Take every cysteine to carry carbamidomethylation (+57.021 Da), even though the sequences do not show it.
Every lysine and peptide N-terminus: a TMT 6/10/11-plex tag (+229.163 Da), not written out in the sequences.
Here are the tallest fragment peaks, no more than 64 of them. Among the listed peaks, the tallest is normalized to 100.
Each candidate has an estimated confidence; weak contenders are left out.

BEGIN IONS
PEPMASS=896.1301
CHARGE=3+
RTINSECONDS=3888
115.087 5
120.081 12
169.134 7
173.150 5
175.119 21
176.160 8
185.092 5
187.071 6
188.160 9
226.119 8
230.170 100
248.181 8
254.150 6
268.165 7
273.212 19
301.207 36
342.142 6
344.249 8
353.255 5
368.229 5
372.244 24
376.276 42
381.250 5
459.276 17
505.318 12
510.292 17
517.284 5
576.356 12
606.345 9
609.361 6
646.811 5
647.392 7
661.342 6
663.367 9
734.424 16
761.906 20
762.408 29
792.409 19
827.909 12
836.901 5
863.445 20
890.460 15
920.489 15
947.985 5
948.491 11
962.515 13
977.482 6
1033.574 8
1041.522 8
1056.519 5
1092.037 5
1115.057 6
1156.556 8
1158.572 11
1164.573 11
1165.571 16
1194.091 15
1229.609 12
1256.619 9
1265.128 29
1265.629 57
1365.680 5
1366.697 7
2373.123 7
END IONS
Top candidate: AASFGEAVSDRFGELGESAAEK, 0.99
Modified residues: only the fixed ones | Molecular formula: C111[13C]8H186N28[15N]2O40 | Monoisotopic mass: 2685.3652 Da | Intensity explained: 59% | Observed mass: 2685.368 Da | Stretches of unproven order: S9-D10, F12-E14, G16-E17
Peak identities: 230.17 is tag ion | 376.28 is y1 | 301.21 is b1 | 762.41 is y12^2+ iso1 | 372.24 is b2 | 761.91 is y12^2+ | 863.45 is b7 | 792.41 is b6 | 273.21 is a1 | 459.28 is b3 | 1165.57 is b10 iso1 | 734.42 is y5 | 890.46 is precursor-NH3^3+ | 920.49 is y7 | 962.52 is b8 | 120.08 is imm(F) | 505.32 is y2 | 576.36 is y3 | 1164.57 is b10 | 663.37 is b5 | 606.35 is b4 | 1033.57 is y8 | 344.25 is a2 | 647.39 is y4 | 1366.70 is y11 | 187.07 is int GE | 947.99 is y16^2+ | 517.28 is y8^2+

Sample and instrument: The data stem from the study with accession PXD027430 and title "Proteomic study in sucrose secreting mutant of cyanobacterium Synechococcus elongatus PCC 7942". Biological source: Synechococcus elongatus PCC 7942 = FACHB-805. Experimental condition: strain: PCC 7942. Enzyme used for proteolysis: trypsin. Acquired on Q Exactive HF.